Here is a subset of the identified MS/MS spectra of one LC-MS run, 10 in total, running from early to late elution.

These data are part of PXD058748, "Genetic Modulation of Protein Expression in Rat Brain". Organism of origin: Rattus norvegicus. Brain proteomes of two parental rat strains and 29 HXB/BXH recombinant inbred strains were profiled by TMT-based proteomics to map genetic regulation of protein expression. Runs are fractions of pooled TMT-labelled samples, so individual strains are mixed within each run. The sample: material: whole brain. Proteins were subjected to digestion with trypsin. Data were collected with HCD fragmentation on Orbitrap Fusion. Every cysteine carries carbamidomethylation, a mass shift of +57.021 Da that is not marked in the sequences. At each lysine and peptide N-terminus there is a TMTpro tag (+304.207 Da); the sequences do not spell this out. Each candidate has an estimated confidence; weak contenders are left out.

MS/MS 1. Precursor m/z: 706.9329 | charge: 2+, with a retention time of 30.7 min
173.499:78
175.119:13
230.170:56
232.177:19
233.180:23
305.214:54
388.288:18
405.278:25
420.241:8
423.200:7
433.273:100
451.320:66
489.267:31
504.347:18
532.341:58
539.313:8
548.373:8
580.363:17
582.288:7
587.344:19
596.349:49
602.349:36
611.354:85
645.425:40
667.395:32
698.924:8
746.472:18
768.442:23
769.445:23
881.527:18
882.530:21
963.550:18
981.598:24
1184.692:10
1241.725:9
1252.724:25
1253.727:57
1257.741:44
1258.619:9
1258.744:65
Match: QVLTSEK
Probability: 99%
Modified residues: only the fixed ones
Protein match: Complement C3 (C3, P01026)
Annotation:
305.21	tag ion
405.28	a_1
433.27	b_1
451.32	y_1
504.35	a_2
532.34	b_2
580.36	y_2
645.43	b_3
667.40	y_3
746.47	b_4
768.44	y_4
881.53	y_5

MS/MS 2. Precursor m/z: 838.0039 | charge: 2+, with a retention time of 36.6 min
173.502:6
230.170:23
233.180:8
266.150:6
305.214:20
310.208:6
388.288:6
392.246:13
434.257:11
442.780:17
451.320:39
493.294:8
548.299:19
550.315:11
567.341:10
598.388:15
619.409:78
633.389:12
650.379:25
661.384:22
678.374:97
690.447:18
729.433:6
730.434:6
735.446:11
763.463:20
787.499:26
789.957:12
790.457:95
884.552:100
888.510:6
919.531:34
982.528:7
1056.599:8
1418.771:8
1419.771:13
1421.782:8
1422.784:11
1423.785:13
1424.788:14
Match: STGQLPPAPAK
Probability: 99%
Modified residues: only the fixed ones
Protein match: Protein piccolo (Pclo, Q9JKS6)
Annotation:
266.15	int PPA
305.21	tag ion
392.25	b_1
442.78	y_6++
451.32	y_1
493.29	b_2
550.32	b_3
619.41	y_3
650.38	a_4
678.37	b_4
690.45	y_4
787.50	y_5
884.55	y_6
888.51	b_6
1056.60	b_8

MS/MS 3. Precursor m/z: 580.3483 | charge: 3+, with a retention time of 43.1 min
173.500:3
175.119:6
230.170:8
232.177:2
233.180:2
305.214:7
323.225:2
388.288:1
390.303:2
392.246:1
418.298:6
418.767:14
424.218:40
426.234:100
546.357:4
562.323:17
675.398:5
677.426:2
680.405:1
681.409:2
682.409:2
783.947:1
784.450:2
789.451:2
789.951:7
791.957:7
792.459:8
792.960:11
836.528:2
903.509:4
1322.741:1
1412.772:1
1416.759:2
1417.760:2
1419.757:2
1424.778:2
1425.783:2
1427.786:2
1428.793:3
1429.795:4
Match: IQEEISQKR
Probability: 90%
Modified residues: only the fixed ones
Protein match: Palmdelphin (Palmd, Q4KM62)
Annotation:
175.12	y_1
305.21	tag ion
390.30	a_1
418.30	b_1
546.36	b_2
675.40	b_3

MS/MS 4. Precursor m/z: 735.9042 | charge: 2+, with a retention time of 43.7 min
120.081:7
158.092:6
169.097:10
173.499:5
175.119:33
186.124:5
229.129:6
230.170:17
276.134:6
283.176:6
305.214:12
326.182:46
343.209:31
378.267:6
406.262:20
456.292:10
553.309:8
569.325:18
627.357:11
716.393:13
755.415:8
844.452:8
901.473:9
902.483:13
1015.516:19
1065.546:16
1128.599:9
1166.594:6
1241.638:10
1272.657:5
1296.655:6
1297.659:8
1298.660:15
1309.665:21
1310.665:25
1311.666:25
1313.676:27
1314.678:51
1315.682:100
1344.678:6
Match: TYFQGNLPAR
Probability: 99%
Modified residues: only the fixed ones
Protein match: 2-iminobutanoate/2-iminopropanoate deaminase (Rida, P52759)
Annotation:
120.08	Imm-F
158.09	y_1-NH3
169.10	int PA
175.12	y_1
229.13	y_2-NH3
276.13	int FQ
305.21	tag ion
326.18	y_3-NH3
343.21	y_3
378.27	a_1
406.26	b_1
456.29	y_4
553.31	y_5-NH3
569.33	b_2
627.36	y_6
716.39	b_3
755.42	y_7
844.45	b_4
901.47	b_5
902.48	y_8
1015.52	b_6
1065.55	y_9
1128.60	b_7

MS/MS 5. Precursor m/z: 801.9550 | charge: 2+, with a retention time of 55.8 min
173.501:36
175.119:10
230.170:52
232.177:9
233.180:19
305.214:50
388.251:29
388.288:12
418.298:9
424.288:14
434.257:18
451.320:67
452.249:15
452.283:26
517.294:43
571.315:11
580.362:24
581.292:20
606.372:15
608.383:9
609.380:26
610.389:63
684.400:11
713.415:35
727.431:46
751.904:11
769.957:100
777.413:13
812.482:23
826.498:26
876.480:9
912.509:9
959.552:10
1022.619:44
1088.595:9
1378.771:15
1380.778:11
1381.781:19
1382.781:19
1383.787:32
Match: M[Oxidation]EPVVFEK
Probability: 99%
Modified residues: oxidation on M1
Protein match: Small ArfGAP2 (Smap2, A0A8J8XM71)
Annotation:
305.21	tag ion
451.32	y_1
452.25	b_1
517.29	b_2-CH4SO
580.36	y_2
581.29	b_2
713.42	b_4-CH4SO
727.43	y_3
769.96	parent-CH4SO++
777.41	b_4
812.48	b_5-CH4SO
826.50	y_4
876.48	b_5
959.55	b_6-CH4SO
1022.62	y_6
1088.60	b_7-CH4SO

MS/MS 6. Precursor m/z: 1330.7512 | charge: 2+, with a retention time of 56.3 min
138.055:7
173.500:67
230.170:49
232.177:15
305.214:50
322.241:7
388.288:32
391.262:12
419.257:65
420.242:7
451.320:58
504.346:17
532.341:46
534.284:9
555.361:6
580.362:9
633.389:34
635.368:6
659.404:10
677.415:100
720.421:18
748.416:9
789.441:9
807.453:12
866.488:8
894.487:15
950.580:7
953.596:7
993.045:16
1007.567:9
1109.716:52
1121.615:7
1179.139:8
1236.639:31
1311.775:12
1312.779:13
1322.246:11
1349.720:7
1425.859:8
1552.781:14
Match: NLTSSSLNDISDKPEK
Probability: 99%
Modified residues: only the fixed ones
Protein match: Electrogenic sodium bicarbonate cotransporter 1 (Slc4a4, Q9JI66)
Annotation:
305.21	tag ion
391.26	a_1
419.26	b_1
451.32	y_1
504.35	a_2
532.34	b_2
580.36	y_2
633.39	b_3
635.37	int SDK
659.40	y_3-H2O
677.42	y_3
720.42	b_4
789.44	b_5-H2O
807.45	b_5
866.49	a_6
894.49	b_6
1007.57	b_7
1109.72	y_4
1121.62	b_8
1236.64	b_9
1311.78	y_6
1312.78	y_6 iso1
1322.25	parent-NH3++
1349.72	b_10

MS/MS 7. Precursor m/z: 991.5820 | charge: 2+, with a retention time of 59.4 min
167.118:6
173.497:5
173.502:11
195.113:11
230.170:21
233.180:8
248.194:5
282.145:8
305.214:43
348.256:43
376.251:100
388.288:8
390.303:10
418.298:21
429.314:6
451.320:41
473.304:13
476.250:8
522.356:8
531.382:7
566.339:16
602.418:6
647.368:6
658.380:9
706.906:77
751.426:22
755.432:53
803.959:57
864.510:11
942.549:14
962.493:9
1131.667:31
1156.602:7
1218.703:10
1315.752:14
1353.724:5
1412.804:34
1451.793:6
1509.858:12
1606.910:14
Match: APPPPSPGLLGQDK
Probability: 99%
Modified residues: only the fixed ones
Annotation:
167.12	int PP-CO
195.11	int PP
282.15	int PPS
305.21	tag ion
348.26	a_1
376.25	b_1
451.32	y_1
473.30	b_2
476.25	int PPPPS
658.38	y_10++
706.91	y_11++
751.43	y_4
755.43	y_12++
803.96	y_13++
864.51	y_5
1131.67	y_8
1218.70	y_9
1315.75	y_10
1412.80	y_11
1509.86	y_12
1606.91	y_13

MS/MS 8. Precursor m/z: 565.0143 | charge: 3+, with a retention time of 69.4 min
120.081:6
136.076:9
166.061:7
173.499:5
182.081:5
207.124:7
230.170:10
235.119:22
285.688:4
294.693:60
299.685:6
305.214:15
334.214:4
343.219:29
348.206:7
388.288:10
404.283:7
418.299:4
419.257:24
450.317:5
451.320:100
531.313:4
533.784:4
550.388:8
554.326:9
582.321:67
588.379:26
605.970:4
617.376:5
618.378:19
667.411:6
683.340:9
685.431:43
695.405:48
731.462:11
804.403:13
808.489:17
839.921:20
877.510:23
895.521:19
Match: NYLLSLPHK
Probability: 99%
Modified residues: only the fixed ones
Protein match: Mitogen-activated protein kinase 1 (Mapk1, P63086)
Annotation:
136.08	Imm-Y
207.12	int PH-CO
235.12	int PH
294.69	y_2++
305.21	tag ion
343.22	y_3++
348.21	int LPH
419.26	b_1
451.32	y_1
554.33	a_2
582.32	b_2
588.38	y_2
667.41	a_3
685.43	y_3
695.41	b_3
808.49	b_4
877.51	b_5-H2O
895.52	b_5

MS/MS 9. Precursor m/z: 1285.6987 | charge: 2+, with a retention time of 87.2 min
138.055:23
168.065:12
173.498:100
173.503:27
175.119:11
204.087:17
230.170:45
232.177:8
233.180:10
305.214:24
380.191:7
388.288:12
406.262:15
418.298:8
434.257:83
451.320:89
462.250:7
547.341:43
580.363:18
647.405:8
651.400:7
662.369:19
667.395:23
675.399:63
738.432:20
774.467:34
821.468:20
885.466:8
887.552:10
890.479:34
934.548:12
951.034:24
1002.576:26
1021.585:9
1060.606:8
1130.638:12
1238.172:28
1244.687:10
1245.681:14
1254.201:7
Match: ELQVLDGANIQSIM[Oxidation]ASEK
Probability: 99%
Modified residues: oxidation on M14
Annotation:
305.21	tag ion
406.26	a_1
434.26	b_1
451.32	y_1
547.34	b_2
580.36	y_2
647.41	a_3
667.40	y_3
675.40	b_3
738.43	y_4
774.47	b_4
821.47	y_5-CH4SO
885.47	y_5
887.55	b_5
934.55	y_6-CH4SO
1002.58	b_6
1021.59	y_7-CH4SO
1130.64	b_8
1244.69	b_9
1245.68	b_9 iso1

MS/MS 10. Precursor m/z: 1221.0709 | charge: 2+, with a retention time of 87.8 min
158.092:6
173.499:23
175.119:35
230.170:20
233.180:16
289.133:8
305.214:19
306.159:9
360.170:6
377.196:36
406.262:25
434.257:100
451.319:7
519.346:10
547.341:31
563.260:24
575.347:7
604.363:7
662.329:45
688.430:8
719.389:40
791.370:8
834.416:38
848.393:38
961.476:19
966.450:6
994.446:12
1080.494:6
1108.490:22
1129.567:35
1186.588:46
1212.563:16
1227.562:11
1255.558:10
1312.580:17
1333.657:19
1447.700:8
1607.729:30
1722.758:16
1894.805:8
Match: ELGDDCNFGPALGEVGEAMR
Probability: 99%
Modified residues: only the fixed ones
Protein match: Endophilin-A1 (Sh3gl2, O35179)
Annotation:
158.09	y_1-NH3
175.12	y_1
289.13	y_2-NH3
305.21	tag ion
306.16	y_2
360.17	y_3-NH3
377.20	y_3
406.26	a_1
434.26	b_1
519.35	a_2
547.34	b_2
563.26	y_5
604.36	b_3
662.33	y_6
719.39	b_4
791.37	y_7
834.42	b_5
848.39	y_8
961.48	y_9
966.45	a_6
994.45	b_6
1080.49	a_7
1108.49	b_7
1129.57	y_11
1186.59	y_12
1212.56	parent-NH3++
1227.56	a_8
1255.56	b_8
1312.58	b_9
1333.66	y_13
1447.70	y_14
1607.73	y_15
1722.76	y_16
1894.81	y_18